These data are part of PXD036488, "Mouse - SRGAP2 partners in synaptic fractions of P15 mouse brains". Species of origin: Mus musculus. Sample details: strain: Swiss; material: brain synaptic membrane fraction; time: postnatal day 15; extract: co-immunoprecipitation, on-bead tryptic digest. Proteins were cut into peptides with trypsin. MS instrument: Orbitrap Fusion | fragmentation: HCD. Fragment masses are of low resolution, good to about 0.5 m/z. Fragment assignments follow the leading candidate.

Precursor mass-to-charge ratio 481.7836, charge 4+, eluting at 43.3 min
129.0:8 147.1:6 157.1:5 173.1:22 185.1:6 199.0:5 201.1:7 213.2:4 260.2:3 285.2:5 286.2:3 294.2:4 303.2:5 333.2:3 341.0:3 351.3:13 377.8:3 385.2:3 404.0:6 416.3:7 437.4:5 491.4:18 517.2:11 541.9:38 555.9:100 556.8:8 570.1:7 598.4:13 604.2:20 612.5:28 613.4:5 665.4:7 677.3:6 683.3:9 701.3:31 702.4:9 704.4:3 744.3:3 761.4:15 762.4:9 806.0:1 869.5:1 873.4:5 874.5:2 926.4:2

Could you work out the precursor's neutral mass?
1923.105 Da, the result of (m/z minus 1.00728) times 4.

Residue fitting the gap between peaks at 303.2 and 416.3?
The peaks are 113.1 apart, matching leucine or isoleucine (L/I) with residue mass 113.1.

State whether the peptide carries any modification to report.
No modification to report.

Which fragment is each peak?
303.2  y2 +QR
416.3  y3 +L
517.2  y4 +T
604.2  y5 +S
701.3  y6 +P
351.3  y6 2+
598.4  b5
377.8  b6 2+ +R
491.4  b8 2+ +LN
555.9  b9 2+ +E
612.5  b10 2+ +L
704.4  b12 2+ +PS
157.1  y1-H2O
683.3  y6-H2O
129.0  a1
702.4  y6 isotope

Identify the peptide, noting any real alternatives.
RQLSLRLNELPSTLQR (almost certain)

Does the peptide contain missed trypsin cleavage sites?
2, after R1 and R6.

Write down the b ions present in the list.
b5, b6, b8, b9, b10 and b12.

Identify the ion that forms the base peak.
m/z 555.9, ion b9 2+, the first 9 residues (RQLSLRLNE), charge 2+.

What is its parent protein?
Numb-like protein (Numbl, O08919), residues 321 to 336.